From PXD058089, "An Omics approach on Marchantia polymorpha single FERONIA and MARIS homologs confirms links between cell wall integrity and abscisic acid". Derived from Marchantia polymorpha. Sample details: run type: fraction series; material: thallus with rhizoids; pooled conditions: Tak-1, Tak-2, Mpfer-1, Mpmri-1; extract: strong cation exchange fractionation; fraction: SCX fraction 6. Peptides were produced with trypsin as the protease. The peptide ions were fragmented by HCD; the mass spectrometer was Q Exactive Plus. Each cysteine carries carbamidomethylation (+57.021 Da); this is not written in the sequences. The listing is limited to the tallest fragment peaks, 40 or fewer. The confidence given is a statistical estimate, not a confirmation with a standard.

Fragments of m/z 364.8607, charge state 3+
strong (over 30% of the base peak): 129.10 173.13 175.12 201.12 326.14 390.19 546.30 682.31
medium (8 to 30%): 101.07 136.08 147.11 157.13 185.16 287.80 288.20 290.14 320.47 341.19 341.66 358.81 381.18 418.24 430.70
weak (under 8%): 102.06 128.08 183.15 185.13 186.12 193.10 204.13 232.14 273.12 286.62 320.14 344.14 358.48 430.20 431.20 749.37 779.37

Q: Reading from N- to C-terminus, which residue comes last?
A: K (lysine).

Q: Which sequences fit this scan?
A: TVIPPEDHGK
Certainty: confident, 99%

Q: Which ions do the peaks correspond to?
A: y(1) at 147.11 | y(2) at 204.13 | y(3) at 341.19 | y(6) at 682.31 | y(6)^2+ at 341.66 | y(7) at 779.37 | y(7)^2+ at 390.19 | b(2) at 201.12 | y(1)-H2O at 129.10 | y(2)-H2O at 186.12 | y(7)-H2O^2+ at 381.18 | a(2) at 173.13 | imm. E at 102.06